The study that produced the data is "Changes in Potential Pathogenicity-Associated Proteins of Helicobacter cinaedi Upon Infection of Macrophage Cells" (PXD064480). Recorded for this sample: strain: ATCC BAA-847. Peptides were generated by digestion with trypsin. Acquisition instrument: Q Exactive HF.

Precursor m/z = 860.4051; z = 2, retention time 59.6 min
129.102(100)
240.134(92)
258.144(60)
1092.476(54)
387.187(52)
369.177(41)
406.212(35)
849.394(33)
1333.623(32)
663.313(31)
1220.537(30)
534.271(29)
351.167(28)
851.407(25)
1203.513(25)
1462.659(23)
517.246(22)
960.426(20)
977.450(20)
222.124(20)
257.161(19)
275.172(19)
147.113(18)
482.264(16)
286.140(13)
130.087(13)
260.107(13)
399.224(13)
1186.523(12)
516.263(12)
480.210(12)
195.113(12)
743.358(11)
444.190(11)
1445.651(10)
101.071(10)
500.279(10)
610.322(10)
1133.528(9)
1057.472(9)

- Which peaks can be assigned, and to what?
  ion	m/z
immonium Q	101.071
y1-H2O	129.102
y1-NH3	130.087
y1	147.113
b2-H2O	240.134
y2-H2O	257.161
b2	258.144
internal-QM	260.107
y2	275.172
b3-H2O	369.177
b3	387.187
y3	406.212
internal-QWE	444.190
b4-H2O	482.264
y4-H2O	516.263
y4-NH3	517.246
y4	534.271
b5-H2O	610.322
y5	663.313
b6	743.358
y6	849.394
precursor-H2O^2	851.407
y7-NH3	960.426
y7	977.450
y8	1092.476
y9-NH3	1203.513
y9	1220.537
y10	1333.623
b11	1445.651
y11	1462.659

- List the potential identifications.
  EKELQDQWEQMQK
Confidence: high, 99%